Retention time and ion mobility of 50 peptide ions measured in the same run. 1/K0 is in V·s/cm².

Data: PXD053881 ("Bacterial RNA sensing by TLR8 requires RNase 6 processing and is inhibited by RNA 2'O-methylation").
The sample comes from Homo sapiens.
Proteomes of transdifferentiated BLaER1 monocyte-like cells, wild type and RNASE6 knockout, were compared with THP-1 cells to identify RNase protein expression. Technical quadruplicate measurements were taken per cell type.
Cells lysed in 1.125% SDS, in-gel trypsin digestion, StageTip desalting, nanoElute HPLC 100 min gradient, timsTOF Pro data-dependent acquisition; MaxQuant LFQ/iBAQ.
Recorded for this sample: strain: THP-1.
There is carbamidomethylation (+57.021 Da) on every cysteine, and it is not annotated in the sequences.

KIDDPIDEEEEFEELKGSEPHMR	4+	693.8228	62.1	0.926
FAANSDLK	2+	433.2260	13.1	0.766
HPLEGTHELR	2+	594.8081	7.5	0.934
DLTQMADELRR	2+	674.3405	55.6	0.979
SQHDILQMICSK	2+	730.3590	53.9	0.978
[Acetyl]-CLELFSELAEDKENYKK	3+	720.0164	77.3	0.884
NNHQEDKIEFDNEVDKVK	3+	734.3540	26.7	0.970
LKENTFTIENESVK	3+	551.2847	33.4	0.832
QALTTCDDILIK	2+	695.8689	52.6	0.988
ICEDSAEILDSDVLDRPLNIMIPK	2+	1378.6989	86.5	1.387
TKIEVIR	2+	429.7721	18.4	0.785
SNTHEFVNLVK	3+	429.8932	31.2	0.773
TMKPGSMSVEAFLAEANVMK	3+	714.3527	82.5	0.898
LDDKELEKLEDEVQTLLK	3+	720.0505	89.8	0.893
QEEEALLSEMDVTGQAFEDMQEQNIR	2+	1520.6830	87.1	1.425
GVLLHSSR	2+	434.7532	7.5	0.812
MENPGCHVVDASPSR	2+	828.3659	19.3	1.017
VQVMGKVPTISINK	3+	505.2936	50.4	0.724
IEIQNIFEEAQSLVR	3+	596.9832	91.2	0.852
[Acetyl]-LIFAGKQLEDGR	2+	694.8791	59.9	0.962
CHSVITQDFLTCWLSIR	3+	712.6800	87.5	0.874
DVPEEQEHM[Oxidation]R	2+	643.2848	6.6	0.919
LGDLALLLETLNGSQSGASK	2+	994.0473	90.0	1.171
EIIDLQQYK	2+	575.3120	51.4	0.899
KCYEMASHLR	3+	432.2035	9.2	0.739
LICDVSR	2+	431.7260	14.8	0.757
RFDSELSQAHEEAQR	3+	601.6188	19.6	0.864
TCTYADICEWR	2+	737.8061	53.3	0.991
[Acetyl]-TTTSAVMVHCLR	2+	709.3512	34.0	1.020
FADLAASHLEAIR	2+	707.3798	52.5	1.056
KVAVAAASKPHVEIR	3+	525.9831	12.6	0.893
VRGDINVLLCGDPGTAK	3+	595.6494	49.6	0.833
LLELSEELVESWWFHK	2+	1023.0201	91.2	1.294
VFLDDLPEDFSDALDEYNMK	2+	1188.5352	91.1	1.262
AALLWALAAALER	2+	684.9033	93.7	0.988
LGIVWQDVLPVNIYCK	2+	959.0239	89.2	1.165
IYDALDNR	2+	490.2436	24.1	0.826
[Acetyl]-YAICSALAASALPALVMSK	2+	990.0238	93.2	1.171
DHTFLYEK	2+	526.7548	21.8	0.854
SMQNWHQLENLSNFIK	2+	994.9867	76.6	1.156
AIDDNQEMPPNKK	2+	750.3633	9.8	1.005
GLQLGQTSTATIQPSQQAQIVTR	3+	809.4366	59.7	0.939
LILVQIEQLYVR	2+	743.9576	85.5	1.043
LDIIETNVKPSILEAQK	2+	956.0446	66.1	1.176
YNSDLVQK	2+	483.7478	12.7	0.824
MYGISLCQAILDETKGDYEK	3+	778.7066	77.9	0.986
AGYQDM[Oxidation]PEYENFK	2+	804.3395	36.8	1.033
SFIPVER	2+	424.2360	34.4	0.765
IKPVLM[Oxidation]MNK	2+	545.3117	20.0	0.882
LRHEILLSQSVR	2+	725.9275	22.4	1.019